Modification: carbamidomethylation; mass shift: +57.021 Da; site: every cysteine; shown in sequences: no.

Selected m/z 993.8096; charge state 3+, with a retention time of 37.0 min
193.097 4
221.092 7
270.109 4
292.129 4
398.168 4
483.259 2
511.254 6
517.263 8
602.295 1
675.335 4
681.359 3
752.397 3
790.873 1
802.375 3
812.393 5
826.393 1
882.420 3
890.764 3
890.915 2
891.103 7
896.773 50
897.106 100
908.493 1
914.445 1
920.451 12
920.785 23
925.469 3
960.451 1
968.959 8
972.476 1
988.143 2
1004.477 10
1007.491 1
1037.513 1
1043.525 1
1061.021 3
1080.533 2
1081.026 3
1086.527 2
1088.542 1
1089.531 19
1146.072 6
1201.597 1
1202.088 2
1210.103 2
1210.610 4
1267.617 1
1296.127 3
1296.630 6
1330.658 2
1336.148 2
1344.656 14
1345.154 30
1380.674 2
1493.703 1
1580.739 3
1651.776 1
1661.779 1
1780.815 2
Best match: GYAPGDQIGLAGVEASYQNYLHGTPGSEK (prob. 0.99)
Molecular formula: C131H195N35O45; Monoisotopic mass: 2978.4046 Da; Mass error: +0.8 ppm; Share of listed intensity explained: 92%; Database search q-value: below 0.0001; Protein: Penicillin-binding protein PbpB (pbpB1, A0A0D8FXR8); Taxon: Ferrimicrobium acidiphilum; Stretches of unproven order: G1-Y2, G12-V13, Y17-N19, G23-T24, P25-K29
Marked peaks:
193.10 a2
221.09 b2
270.11 PGD internal
292.13 b3
398.17 PGDQ internal
511.25 PGDQI internal
517.26 y5
675.34 y7
790.87 y14²⁺
802.38 b8
812.39 y8
826.39 y15²⁺
890.92 y16²⁺
896.77 y26³⁺
897.11 y26³⁺ M+1
920.45 y27³⁺
920.79 y27³⁺ M+1
925.47 y9
960.45 y18-NH3²⁺
968.96 y18²⁺
972.48 b10
988.14 precursor-NH3³⁺
1004.48 y19²⁺
1043.53 b11
1061.02 y20²⁺
1080.53 y21-H2O²⁺
1081.03 y21-NH3²⁺
1088.54 y10
1089.53 y21²⁺
1146.07 y22²⁺
1201.60 y23-NH3²⁺
1210.10 y23²⁺
1210.61 y23²⁺ M+1
1267.62 y24²⁺
1296.13 y25²⁺
1296.63 y25²⁺ M+1
1336.15 y26-NH3²⁺
1344.66 y26²⁺
1345.15 y26²⁺ M+1
1493.70 y13
1580.74 y14
1651.78 y15
1780.82 y16

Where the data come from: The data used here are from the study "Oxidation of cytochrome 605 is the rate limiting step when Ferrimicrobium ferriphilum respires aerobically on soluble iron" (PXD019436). Species of origin: Ferrimicrobium acidiphilum DSM 19497. The sample: strain: DSM 19497; material: cells. Digest: trypsin. Acquisition details: instrument Orbitrap Fusion, fragmentation HCD.